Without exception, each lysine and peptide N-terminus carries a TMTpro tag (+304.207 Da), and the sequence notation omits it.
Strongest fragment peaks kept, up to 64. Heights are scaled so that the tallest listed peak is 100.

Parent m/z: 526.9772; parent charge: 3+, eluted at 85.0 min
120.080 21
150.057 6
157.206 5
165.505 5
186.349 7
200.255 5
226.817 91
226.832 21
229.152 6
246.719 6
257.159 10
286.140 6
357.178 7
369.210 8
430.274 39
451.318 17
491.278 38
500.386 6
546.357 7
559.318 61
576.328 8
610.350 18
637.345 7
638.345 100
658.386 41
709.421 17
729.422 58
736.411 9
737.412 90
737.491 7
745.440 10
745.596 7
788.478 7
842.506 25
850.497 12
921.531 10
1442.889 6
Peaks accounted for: 120.080 [imm F], 257.159 [y2-NH3], 286.140 [int(VEG)], 357.178 [int(AVEG)], 430.274 [y4], 491.278 [b2], 559.318 [y5], 610.350 [a3], 638.345 [b3], 658.386 [y6], 709.421 [a4], 729.422 [y7], 737.412 [b4], 842.506 [y8], 850.497 [b5], 921.531 [b6]
Proposed peptides:
- GEFVLAVEGVVR, confident
Mods: only the fixed ones
Theoretical neutral mass: 1577.9102 Da
Precursor mass error: -0.3 ppm
Backbone bonds with an ion: 7 of 11
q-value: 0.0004
Source protein: Aspartate--tRNA(Asp/Asn) ligase (aspS, Q6MI59)
Protein positions: 109-120
Measured neutral mass: 1577.910 Da
Order taken from the database: G1-E2, G9-R12

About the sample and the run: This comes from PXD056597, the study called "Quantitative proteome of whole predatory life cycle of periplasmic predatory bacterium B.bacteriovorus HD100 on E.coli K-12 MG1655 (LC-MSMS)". Sample species: Bdellovibrio bacteriovorus HD100. Sample details: strain: HD100 and K-12 MG1655; material: cell pellet; genotype: wild type; medium: Ca/HEPES buffer. The digesting enzyme was trypsin. MS/MS acquired on Orbitrap Fusion Lumos.